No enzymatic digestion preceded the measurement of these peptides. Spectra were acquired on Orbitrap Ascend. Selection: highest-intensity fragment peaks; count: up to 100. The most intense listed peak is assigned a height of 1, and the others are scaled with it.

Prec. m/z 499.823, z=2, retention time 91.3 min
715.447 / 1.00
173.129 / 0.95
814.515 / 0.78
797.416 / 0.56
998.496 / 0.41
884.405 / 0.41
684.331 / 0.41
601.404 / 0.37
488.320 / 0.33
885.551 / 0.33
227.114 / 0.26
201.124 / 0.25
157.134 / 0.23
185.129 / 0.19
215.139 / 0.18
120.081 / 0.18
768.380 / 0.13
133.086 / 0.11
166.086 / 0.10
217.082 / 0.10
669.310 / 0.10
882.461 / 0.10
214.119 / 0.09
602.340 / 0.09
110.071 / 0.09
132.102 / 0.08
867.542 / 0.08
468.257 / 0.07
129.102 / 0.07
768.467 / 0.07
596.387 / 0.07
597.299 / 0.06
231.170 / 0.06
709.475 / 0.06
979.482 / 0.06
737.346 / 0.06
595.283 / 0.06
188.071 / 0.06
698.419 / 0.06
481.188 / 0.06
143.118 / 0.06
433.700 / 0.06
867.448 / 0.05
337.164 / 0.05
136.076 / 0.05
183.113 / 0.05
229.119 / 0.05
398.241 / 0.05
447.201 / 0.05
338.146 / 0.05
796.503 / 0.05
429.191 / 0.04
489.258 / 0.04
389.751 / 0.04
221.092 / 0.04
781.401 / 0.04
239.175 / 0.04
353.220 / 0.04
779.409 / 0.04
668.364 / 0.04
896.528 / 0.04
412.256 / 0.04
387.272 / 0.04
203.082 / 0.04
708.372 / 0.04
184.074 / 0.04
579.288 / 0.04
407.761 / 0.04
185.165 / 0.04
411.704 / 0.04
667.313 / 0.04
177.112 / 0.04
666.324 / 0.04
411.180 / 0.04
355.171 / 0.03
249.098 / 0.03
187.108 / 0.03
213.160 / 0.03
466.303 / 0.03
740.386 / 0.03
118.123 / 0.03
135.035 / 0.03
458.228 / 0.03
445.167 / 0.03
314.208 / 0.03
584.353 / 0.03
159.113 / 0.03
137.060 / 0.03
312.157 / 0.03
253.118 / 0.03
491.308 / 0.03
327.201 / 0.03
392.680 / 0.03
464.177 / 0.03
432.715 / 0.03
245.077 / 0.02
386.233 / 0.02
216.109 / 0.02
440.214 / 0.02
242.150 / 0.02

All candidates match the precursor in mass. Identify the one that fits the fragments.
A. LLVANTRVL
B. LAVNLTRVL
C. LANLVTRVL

B.

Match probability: 0.99
Peak annotations:
| m/z | ion |
|---|---|
| 715.447 | y6 |
| 814.515 | y7 |
| 601.404 | y5 |
| 488.320 | y4 |
| 885.551 | y8 |
| 157.134 | a2 |
| 185.129 | b2 |
| 132.102 | y1 |
| 867.542 | b8 |
| 768.467 | b7 |
| 231.170 | y2 |
| 698.419 | y6-NH3 |
| 398.241 | b4 |
| 796.503 | y7-H2O |
| 387.272 | y3 |
| 407.761 | y7++ |
| 213.160 | y2-H2O |
| 491.308 | precursor-NH3++ |
| 327.201 | internal VNL |